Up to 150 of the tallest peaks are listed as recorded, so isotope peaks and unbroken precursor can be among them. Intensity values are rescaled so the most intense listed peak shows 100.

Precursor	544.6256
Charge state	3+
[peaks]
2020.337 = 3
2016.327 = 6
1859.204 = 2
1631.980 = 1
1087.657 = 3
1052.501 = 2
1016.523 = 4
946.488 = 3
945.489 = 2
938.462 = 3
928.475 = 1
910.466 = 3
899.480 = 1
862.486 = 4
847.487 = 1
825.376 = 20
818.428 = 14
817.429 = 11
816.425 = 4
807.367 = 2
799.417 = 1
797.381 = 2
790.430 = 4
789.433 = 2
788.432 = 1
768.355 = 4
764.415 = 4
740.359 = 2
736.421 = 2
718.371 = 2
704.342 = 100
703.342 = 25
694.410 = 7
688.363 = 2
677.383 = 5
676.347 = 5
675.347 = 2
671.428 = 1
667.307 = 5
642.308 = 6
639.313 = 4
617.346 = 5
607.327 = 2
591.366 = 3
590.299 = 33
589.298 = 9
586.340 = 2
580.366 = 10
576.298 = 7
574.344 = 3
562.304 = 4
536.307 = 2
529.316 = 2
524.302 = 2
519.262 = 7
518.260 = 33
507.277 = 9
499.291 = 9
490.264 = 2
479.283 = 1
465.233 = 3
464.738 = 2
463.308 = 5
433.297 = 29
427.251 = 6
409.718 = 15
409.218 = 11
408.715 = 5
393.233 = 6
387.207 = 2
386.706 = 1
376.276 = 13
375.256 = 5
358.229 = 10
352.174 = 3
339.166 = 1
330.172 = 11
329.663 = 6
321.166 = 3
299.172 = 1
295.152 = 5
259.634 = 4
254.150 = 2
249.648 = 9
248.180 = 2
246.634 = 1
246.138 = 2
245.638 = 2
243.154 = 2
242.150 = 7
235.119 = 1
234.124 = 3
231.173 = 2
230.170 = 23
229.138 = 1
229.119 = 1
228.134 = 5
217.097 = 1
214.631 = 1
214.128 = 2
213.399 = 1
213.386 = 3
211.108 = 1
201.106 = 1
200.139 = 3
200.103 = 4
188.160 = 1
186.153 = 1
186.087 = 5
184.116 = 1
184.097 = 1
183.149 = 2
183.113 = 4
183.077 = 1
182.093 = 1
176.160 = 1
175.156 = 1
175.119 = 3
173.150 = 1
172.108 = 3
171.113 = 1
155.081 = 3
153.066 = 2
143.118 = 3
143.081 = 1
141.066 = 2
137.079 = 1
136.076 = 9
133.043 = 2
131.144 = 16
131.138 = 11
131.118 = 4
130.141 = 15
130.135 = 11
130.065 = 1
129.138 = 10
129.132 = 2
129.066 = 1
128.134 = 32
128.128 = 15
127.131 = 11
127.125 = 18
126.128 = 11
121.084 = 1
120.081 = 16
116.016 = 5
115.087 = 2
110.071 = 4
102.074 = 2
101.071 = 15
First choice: [+229.1629]-YNC[+57.0215]TGLNFGK[+229.1629]
How sure: 99%
PTMs: a TMT 6/10/11-plex tag on the N-terminus, carbamidomethylation on C3 and a TMT 6/10/11-plex tag on K10
Chemical formula: C67[13C]8H116N16[15N]2O20S
Calculated monoisotopic mass: 1630.8543 Da
Error: +0.4 ppm
Matched intensity: 37%
Cleavages seen: 9 of 9
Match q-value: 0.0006
Protein's organism: Homo sapiens
Order not shown by the fragments: none
Assigned peaks:
376.276 → y1
433.297 → y2
580.366 → y3
694.410 → y4
393.233 → b1
507.277 → b2
667.307 → b3
768.355 → b4
825.376 → b5
938.462 → b6
1052.501 → b7
677.383 → y4-NH3
847.487 → y6-NH3
807.367 → b5-H2O
479.283 → a2
639.313 → a3
740.359 → a4
797.381 → a5
910.466 → a6
120.081 → imm F
133.043 → imm C(cam)
136.076 → imm Y
230.170 → intact tag
126.128 → reporter ion
127.125 → reporter ion
127.131 → reporter ion
128.128 → reporter ion
128.134 → reporter ion
129.132 → reporter ion
129.138 → reporter ion
130.135 → reporter ion
130.141 → reporter ion
131.138 → reporter ion
131.144 → reporter ion
121.084 → imm F 13C
137.079 → imm Y 13C
231.173 → intact tag 13C

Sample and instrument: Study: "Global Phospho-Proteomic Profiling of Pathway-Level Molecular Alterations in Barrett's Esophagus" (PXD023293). Biological source: Homo sapiens. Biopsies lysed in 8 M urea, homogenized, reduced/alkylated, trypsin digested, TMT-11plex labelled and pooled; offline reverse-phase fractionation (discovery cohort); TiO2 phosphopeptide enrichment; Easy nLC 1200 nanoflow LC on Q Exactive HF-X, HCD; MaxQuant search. Recorded for this sample: material: esophageal biopsy; multiplexed: Barrett's esophagus, paired adjacent normal and non-Barrett's control biopsies. The peptides result from digestion with trypsin. Instrument of acquisition: Q Exactive HF-X. Processing: isotope clusters collapsed and converted to charge 1; other peaks left as measured.